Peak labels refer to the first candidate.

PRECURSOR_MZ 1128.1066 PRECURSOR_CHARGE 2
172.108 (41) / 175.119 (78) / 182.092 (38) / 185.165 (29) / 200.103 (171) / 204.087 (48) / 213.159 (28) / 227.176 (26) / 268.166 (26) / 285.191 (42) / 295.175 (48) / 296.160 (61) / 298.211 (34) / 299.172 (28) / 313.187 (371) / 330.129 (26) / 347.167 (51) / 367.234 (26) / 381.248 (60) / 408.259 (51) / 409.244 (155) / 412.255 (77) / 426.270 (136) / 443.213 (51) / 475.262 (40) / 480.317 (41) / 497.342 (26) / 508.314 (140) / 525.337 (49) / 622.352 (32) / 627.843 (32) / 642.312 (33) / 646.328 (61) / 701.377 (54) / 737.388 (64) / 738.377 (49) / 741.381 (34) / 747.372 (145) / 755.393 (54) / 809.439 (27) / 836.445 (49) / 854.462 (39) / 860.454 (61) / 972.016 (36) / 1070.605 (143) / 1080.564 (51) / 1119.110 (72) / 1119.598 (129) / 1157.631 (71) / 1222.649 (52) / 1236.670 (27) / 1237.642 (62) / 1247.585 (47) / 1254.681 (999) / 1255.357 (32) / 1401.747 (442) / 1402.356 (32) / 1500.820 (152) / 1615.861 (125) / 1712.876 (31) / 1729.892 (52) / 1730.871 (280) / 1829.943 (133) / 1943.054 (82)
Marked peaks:
  175.119 y1 +R
  347.167 y3 +GD
  475.262 y4 +K
  646.328 y6 +GN
  747.372 y7 +T
  860.454 y8 +I
  1157.631 y11 +SPL
  1254.681 y12 +P
  627.843 y12^2
  1401.747 y13 +F
  701.377 y13^2
  1500.820 y14 +V
  1730.871 y16 +N[Deamidated]D
  1829.943 y17 +V
  972.016 y18^2 +L
  200.103 b2 +QA
  313.187 b3 +I
  426.270 b4 +L
  525.337 b5 +V
  755.393 b7 +N[Deamidated]D
  854.462 b8 +V
  1236.670 y12-18
  1237.642 y12-17
  182.092 b2-18
  295.175 b3-18
  296.160 b3-17
  408.259 b4-18
  409.244 b4-17
  508.314 b5-17
  622.352 b6-18
  737.388 b7-18
  836.445 b8-18
  1080.564 b10-18
  172.108 a2
  285.191 a3
  497.342 a5
  1119.110 p-18^2
  1119.598 p-17^2
  185.165 internal-LV-28
  213.159 internal-LV
  227.176 internal-IL
  298.211 internal-AIL
  330.129 internal-VN[Deamidated]D
  443.213 internal-LVN[Deamidated]D
Ranked matches:
1. QAILVN[Deamidated]DVFPSPLITGNKGDR (high)
Modified residues: deamidation on N6
Molecular formula: C100H163N27O32
Theoretical neutral mass: 2254.1957 Da
Share of listed intensity explained: 82%
Bonds covered: 14 of 20
Measured neutral mass: 2254.199 Da
Order not shown by the fragments: Q1-A2, N6-D7, S11-L13, G16-N17, G19-D20

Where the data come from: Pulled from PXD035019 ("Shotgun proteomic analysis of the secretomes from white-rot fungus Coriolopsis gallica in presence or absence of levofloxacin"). Organism(s): Coriolopsis gallica. Sample details: strain: CLBE55 (BRFM 3473); material: culture supernatant (secretome); medium: M7 medium with 300 µM CuSO4. Cleavage enzyme: trypsin. Measurements were performed with Q Exactive HF as the instrument.